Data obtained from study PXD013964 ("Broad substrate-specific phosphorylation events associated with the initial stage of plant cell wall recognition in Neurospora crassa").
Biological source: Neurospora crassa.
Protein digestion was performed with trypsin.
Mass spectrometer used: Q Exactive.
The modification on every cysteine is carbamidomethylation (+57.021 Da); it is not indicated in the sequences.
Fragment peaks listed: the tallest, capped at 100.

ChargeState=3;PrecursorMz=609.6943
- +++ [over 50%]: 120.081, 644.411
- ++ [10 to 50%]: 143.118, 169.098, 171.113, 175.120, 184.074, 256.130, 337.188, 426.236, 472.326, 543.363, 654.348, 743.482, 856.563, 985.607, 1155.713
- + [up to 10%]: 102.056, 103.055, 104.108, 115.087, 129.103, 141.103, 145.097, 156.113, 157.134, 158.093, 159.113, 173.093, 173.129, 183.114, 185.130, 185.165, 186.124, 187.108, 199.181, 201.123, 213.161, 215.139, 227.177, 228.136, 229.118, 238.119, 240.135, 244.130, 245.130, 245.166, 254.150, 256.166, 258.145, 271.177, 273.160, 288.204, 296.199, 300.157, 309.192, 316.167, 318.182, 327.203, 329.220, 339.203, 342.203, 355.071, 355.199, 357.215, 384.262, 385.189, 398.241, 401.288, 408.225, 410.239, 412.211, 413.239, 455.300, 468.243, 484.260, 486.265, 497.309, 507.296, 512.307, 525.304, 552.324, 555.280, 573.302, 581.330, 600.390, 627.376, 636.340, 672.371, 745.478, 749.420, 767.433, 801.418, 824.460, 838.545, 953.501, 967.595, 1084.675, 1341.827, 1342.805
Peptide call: GLFPASVAVELVTAALLR [0.99]
Mods: none | Monoisotopic mass: 1826.0666 Da | Cleavages seen: 14 of 17 | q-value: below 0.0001 | Protein: COP9 signalosome complex subunit 3 (csn-3, Q7S7G7) | Residues: 121-138 | Residues the ladder does not order: G1-L2, P4-S6
Assignments: 175.12 y1+, 288.20 y2+, 401.29 y3+, 472.33 y4+, 543.36 y5+, 644.41 y6+, 743.48 y7+, 856.56 y8+, 985.61 y9+, 1084.68 y10+, 1155.71 y11+, 171.11 b2+, 318.18 b3+, 573.30 b6+, 672.37 b7+, 158.09 y1-NH3+, 271.18 y2-NH3+, 384.26 y3-NH3+, 455.30 y4-NH3+, 967.60 y9-H2O+, 143.12 a2+, 141.10 int PA-CO, 145.10 int TA-CO, 157.13 int AL-CO, 159.11 int SV-CO, 169.10 int PA, 173.09 int TA, 173.13 int VT-CO, 183.11 int VT-H2O, 185.13 int AL, 185.17 int LV-CO, 187.11 int SV, 199.18 int LL-CO, 201.12 int VT, 213.16 int LV, 227.18 int LL, 229.12 int VE, 238.12 int PAS-H2O, 240.14 int ASV-H2O, 244.13 int TAA, 245.13 int FP, 256.13 int PAS, 256.17 int AAL, 258.15 int ASV, 300.16 int AVE, 316.17 int FPA, 342.20 int VEL, 355.20 int PASV, 357.22 int SVAV, 413.24 int AVEL, 426.24 int PASVA, 525.30 int PASVAV, 102.06 E immonium, 120.08 F immonium